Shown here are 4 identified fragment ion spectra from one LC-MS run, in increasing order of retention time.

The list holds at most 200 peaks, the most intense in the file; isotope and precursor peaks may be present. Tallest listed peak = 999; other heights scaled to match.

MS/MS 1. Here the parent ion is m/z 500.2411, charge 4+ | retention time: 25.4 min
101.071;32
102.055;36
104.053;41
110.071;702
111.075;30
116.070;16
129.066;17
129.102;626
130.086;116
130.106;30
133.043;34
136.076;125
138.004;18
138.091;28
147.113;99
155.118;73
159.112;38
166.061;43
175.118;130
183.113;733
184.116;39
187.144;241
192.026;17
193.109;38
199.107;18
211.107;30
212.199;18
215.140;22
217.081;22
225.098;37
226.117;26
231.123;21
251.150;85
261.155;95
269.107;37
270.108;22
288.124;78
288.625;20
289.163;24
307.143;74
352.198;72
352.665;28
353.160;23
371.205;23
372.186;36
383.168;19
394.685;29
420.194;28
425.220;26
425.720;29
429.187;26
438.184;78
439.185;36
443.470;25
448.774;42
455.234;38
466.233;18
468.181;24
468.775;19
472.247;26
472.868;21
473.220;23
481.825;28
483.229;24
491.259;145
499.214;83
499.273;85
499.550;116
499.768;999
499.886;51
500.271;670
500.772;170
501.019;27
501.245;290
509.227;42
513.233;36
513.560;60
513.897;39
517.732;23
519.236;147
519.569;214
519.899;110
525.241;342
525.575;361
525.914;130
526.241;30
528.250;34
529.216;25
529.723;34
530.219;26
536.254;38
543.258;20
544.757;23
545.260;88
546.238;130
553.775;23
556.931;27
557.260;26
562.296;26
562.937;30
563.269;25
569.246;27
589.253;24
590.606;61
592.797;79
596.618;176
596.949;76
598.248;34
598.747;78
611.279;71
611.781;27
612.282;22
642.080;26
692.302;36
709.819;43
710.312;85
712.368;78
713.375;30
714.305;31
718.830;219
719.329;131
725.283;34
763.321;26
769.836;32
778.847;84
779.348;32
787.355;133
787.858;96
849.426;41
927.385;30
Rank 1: (pyro)-QVTIHSQDQEHGHKENK
Confidence in the match: very high, 99%
Mass error: +0.1 ppm | Protein: Semenogelin-2 (SEMG2, Q02383) | Species: Homo sapiens | Measured neutral mass: 1996.935 Da
Fragment ions: 183.113 = a2+, 110.071 = immonium H, 129.102 = y1-H2O+, 525.575 = y13+++ 13C, 525.241 = y13+++, 187.144 = internal-TI-CO, 718.830 = y12++, 596.618 = y15+++, 787.355 = y13++, 719.329 = y12++ 13C, 525.914 = y13+++ 13C2, 130.086 = y1-NH3+, 147.113 = y1+, 787.858 = y13++ 13C, 261.155 = y2+, 545.260 = y9-NH3++, 710.312 = y12-NH3++, 251.150 = internal-IH, 778.847 = y13-NH3++, 712.368 = y6+, 596.949 = y15+++ 13C, 352.198 = internal-TIH, 611.279 = y10++, 709.819 = y12-H2O++, 849.426 = y7+, 184.116 = a2+ 13C, 225.098 = internal-HS, 102.055 = immonium E, 372.186 = y3-H2O+, 779.348 = y13-NH3++ 13C, 101.071 = immonium Q, 713.375 = y6+ 13C, 130.106 = y1-H2O+ 13C, 211.107 = b2+, 562.937 = y14+++, 111.075 = immonium H 13C, 611.781 = y10++ 13C, 562.296 = b5+, 425.220 = y7++, 563.269 = y14+++ 13C, 468.181 = internal-HSQD, 544.757 = y9-H2O++, 553.775 = y9++, 215.140 = internal-TI, 612.282 = y10++ 13C2

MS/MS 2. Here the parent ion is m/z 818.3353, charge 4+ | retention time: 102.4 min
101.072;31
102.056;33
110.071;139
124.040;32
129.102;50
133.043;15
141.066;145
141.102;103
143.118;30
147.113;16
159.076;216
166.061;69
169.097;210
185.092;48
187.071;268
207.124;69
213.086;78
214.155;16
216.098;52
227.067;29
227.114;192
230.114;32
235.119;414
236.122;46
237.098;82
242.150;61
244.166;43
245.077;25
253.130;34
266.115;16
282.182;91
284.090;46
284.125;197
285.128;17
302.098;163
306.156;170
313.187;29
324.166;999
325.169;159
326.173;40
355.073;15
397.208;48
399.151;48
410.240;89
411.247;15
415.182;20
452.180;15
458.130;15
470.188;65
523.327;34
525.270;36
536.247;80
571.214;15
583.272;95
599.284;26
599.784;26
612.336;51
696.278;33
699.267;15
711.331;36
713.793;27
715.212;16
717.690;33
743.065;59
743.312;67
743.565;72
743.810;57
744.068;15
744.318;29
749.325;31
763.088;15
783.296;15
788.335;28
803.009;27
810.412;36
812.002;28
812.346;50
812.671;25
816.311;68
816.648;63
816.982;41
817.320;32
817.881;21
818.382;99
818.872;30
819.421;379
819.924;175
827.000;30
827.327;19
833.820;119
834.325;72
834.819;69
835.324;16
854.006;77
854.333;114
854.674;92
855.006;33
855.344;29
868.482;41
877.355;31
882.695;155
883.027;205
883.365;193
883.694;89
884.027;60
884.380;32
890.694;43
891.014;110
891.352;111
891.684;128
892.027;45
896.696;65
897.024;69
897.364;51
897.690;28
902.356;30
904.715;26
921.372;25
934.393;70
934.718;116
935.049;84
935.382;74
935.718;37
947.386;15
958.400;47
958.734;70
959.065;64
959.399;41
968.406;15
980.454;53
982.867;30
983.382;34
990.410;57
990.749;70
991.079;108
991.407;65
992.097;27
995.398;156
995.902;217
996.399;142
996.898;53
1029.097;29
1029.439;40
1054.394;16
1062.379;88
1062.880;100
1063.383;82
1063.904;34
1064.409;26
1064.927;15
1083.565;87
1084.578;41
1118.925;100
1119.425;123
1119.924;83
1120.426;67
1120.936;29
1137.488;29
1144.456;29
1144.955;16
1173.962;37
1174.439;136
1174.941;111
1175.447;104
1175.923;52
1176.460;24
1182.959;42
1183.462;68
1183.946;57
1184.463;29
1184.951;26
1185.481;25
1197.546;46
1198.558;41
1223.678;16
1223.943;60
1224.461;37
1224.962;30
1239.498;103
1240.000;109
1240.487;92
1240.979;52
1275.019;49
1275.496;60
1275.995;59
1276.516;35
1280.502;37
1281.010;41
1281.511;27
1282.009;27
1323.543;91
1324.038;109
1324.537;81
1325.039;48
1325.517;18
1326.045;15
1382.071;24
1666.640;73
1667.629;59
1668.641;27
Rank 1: GEDPALQIC(cam)C(cam)HPGC(cam)TPRPAC(cam)C(cam)HC(cam)PDPHA
Confidence in the match: high, 90%
Mass error: -0.6 ppm | Protein: Arylsulfatase A (ARSA, P15289) | Species: Homo sapiens | Measured neutral mass: 3269.312 Da
Fragment ions: 324.166 = y3+, 187.071 = b2+, 995.902 = y17++ 13C, 159.076 = a2+, 284.125 = internal-DPA, 227.114 = y2+, 306.156 = y3-H2O+, 302.098 = b3+, 325.169 = y3+ 13C, 995.398 = y17++, 996.399 = y17++ 13C2, 110.071 = immonium H, 854.333 = y21+++ 13C, 991.079 = y25+++ 13C2, 583.272 = b6+, 854.674 = y21+++ 13C2, 282.182 = internal-PAL, 410.240 = internal-PALQ, 536.247 = y5+, 854.006 = y21+++, 743.565 = y25++++ 13C2, 934.393 = y23+++, 990.749 = y25+++ 13C, 897.024 = y22+++ 13C, 816.311 = y20+++, 743.312 = y25++++ 13C, 896.696 = y22+++, 991.407 = y25+++ 13C3, 470.188 = b5+, 816.648 = y20+++ 13C, 743.065 = y25++++, 990.410 = y25+++, 743.810 = y25++++ 13C3, 996.898 = y17++ 13C3, 897.364 = y22+++ 13C2, 397.208 = internal-DPAL, 399.151 = b4+, 284.090 = b3-H2O+, 1281.010 = y21++ 13C, 816.982 = y20+++ 13C2, 326.173 = y3+ 13C2, 1280.502 = y21++, 711.331 = b7+, 523.327 = internal-PALQI, 855.006 = y21+++ 13C3, 696.278 = y6+, 102.056 = immonium E, 817.320 = y20+++ 13C3, 101.072 = immonium Q, 313.187 = internal-ALQ, 897.690 = y22+++ 13C3, 1282.009 = y21++ 13C3, 1281.511 = y21++ 13C2, 285.128 = internal-DPA 13C, 452.180 = b5-H2O+, 458.130 = internal-C(cam)C(cam)H, 571.214 = internal-IC(cam)C(cam)H, 411.247 = internal-PALQ 13C, 133.043 = immonium C(cam)

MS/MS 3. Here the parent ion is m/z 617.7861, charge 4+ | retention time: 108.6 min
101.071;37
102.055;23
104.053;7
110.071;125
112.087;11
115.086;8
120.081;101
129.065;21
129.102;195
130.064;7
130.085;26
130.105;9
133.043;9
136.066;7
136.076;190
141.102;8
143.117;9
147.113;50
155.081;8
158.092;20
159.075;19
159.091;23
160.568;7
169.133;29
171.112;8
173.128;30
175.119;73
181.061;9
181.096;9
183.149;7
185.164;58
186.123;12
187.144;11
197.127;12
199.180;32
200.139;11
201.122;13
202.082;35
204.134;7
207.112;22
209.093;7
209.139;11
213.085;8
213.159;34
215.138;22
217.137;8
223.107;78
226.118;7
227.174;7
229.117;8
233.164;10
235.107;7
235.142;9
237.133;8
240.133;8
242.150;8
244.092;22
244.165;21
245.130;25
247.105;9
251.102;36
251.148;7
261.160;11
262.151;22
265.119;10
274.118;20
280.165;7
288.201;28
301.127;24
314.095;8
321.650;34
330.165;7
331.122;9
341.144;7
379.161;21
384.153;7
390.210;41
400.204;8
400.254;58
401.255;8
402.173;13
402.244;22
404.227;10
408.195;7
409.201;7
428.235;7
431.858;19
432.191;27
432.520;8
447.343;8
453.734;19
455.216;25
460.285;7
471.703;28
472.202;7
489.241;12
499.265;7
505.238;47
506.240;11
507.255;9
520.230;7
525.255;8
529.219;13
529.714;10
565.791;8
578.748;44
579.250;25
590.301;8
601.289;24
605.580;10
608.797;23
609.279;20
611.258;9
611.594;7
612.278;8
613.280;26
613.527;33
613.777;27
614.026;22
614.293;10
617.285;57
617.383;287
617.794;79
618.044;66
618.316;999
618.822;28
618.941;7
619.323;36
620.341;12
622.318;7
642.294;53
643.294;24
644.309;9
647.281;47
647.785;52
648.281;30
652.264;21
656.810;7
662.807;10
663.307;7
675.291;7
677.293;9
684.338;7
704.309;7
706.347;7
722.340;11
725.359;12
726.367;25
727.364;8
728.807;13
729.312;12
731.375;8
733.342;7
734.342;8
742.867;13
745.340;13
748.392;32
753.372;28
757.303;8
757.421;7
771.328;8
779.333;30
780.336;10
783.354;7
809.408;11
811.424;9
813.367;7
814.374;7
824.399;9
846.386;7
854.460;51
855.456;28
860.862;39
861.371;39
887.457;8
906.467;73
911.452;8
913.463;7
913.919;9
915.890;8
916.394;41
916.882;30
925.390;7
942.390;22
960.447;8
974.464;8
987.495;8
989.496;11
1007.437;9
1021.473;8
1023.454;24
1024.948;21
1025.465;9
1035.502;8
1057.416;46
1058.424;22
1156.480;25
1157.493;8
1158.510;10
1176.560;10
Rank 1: KGSFSIQYTYHVDANDHDQSR
Confidence in the match: very high, 99%
Mass error: +0.0 ppm | Protein: Semenogelin-1 (SEMG1, P04279) | Species: Homo sapiens | Measured neutral mass: 2467.115 Da
Fragment ions: 136.076 = immonium Y, 110.071 = immonium H, 120.081 = immonium F, 175.119 = y1+, 642.294 = y5+, 647.785 = y11++ 13C, 505.238 = y4+, 647.281 = y11++, 1057.416 = y9+, 578.748 = y10++, 916.394 = y15-NH3++, 390.210 = y3+, 861.371 = y14++ 13C, 860.862 = y14++, 101.071 = immonium Q, 321.650 = y5++, 613.527 = precursor-NH3++++, 748.392 = b7+, 779.333 = y13++, 173.128 = internal-SI-CO, 648.281 = y11++ 13C2, 471.703 = y8++, 432.191 = y11+++ 13C, 613.777 = precursor-NH3++++ 13C, 613.280 = precursor-H2O++++, 579.250 = y10++ 13C, 1156.480 = y10+, 245.130 = b5-H2O++, 301.127 = internal-YH, 643.294 = y5+ 13C, 207.112 = internal-SF-CO, 262.151 = y2+, 244.092 = internal-DQ, 942.390 = y8+, 1058.424 = y9+ 13C, 614.026 = precursor-NH3++++ 13C2, 379.161 = y6++, 1024.948 = y17++, 158.092 = y1-NH3+, 431.858 = y11+++, 201.122 = internal-SI, 728.807 = y12++, 402.173 = internal-TYH, 529.219 = y9++, 620.341 = b6+, 186.123 = b2+, 729.312 = y12++ 13C, 489.241 = b5-H2O+, 112.087 = immonium R-NH3, 209.139 = internal-HV-CO, 506.240 = y4+ 13C, 265.119 = internal-YT, 913.919 = b16++, 331.122 = internal-DQS, 247.105 = internal-YT-H2O, 507.255 = b5+, 242.150 = internal-IQ, 1157.493 = y10+ 13C, 731.375 = b7-NH3+, 237.133 = internal-HV, 915.890 = y15-H2O++, 911.452 = b8+, 925.390 = y8-NH3+, 235.107 = internal-SF, 706.347 = b12++, 472.202 = y8++ 13C, 656.810 = b11++

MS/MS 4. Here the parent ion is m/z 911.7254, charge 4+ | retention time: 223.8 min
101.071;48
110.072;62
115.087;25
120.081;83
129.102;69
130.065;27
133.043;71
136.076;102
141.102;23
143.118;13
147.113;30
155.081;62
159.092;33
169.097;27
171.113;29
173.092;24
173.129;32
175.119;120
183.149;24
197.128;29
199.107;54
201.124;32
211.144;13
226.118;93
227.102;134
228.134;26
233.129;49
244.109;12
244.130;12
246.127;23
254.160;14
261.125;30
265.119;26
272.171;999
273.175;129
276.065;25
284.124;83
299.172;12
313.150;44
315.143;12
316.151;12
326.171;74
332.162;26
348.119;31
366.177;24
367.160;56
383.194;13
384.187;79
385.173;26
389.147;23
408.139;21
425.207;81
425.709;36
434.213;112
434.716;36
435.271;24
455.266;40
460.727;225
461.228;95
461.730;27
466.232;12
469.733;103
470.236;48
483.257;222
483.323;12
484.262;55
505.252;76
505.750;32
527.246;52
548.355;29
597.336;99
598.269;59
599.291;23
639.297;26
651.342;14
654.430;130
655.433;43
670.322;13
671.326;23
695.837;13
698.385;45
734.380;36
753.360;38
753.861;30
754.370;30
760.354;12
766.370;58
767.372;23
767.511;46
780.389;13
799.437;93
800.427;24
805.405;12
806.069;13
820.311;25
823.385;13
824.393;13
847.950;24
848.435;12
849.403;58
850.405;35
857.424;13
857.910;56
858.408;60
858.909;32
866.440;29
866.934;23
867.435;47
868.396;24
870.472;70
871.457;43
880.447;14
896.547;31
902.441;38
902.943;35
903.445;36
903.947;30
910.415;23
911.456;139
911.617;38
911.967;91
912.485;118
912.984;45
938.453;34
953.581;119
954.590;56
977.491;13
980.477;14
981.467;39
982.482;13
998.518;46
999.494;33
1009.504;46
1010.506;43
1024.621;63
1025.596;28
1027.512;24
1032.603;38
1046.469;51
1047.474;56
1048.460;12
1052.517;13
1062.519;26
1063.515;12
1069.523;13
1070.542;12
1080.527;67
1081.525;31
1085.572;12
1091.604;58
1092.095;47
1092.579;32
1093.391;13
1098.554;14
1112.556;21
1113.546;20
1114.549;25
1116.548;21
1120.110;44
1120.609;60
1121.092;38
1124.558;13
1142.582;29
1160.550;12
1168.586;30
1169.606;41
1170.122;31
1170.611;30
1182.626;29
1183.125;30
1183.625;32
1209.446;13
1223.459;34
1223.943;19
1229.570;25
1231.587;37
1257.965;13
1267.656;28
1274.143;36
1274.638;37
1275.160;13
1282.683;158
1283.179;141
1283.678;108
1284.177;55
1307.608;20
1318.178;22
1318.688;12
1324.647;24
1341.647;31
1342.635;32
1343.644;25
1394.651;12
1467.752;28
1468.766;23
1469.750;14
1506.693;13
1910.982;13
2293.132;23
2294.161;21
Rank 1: PQSAVPADTAAAPEVGPVLRPLYMDVQATTPLDPR
Confidence in the match: very high, 99%
Mass error: +0.3 ppm | Protein: Cysteine desulfurase (NFS1, Q9Y697) | Species: Homo sapiens | Measured neutral mass: 3642.872 Da
Fragment ions: 272.171 = y2+, 483.257 = b5+, 1282.683 = y23++, 1283.179 = y23++ 13C, 227.102 = internal-PE, 273.175 = y2+ 13C, 175.119 = y1+, 1283.678 = y23++ 13C2, 136.076 = immonium Y, 597.336 = y5+, 226.118 = b2+, 799.437 = y7+, 284.124 = internal-PAD, 384.187 = b4+, 505.252 = internal-PLYM, 326.171 = internal-PEV, 870.472 = y8+, 1080.527 = b12+, 155.081 = internal-GP, 1120.609 = y20++ 13C, 849.403 = b9-H2O+, 1091.604 = y19++, 766.370 = b8+, 367.160 = b4-NH3+, 484.262 = b5+ 13C, 1284.177 = y23++ 13C3, 199.107 = internal-TP, 527.246 = internal-PADTAA, 101.071 = immonium Q, 867.435 = b9+, 1009.504 = b11+, 998.518 = y9+, 698.385 = y6+, 313.150 = b3+, 1120.110 = y20++, 1010.506 = b11+ 13C, 1274.638 = b25++ 13C, 1274.143 = b25++, 850.405 = b9-H2O+ 13C, 938.453 = b10+, 1081.525 = b12+ 13C, 1142.582 = b23-NH3++, 171.113 = internal-AV, 197.128 = internal-VP, 169.097 = internal-PA, 1062.519 = b12-H2O+, 228.134 = internal-VQ, 385.173 = internal-PADT, 366.177 = b4-H2O+, 183.149 = internal-PL-CO, 173.092 = internal-TA, 767.372 = b8+ 13C, 141.102 = internal-PA-CO, 1318.178 = y24++, 254.160 = y2-H2O+, 651.342 = b7+, 143.118 = internal-AV-CO, 383.194 = internal-VPAD, 1910.982 = b20-NH3+, 211.144 = internal-PL, 1318.688 = y24++ 13C, 244.130 = internal-TAA, 299.172 = y5++, 1063.515 = b12-H2O+ 13C, 466.232 = b5-NH3+, 1160.550 = b13-NH3+

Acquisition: Sample from Homo sapiens. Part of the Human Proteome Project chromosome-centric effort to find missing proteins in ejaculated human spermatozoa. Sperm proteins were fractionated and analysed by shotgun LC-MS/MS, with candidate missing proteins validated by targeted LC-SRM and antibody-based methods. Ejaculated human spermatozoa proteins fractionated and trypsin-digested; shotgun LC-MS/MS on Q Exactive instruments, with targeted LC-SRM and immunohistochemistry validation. Sample conditions: material: ejaculated spermatozoa. The spectra were recorded with HCD fragmentation.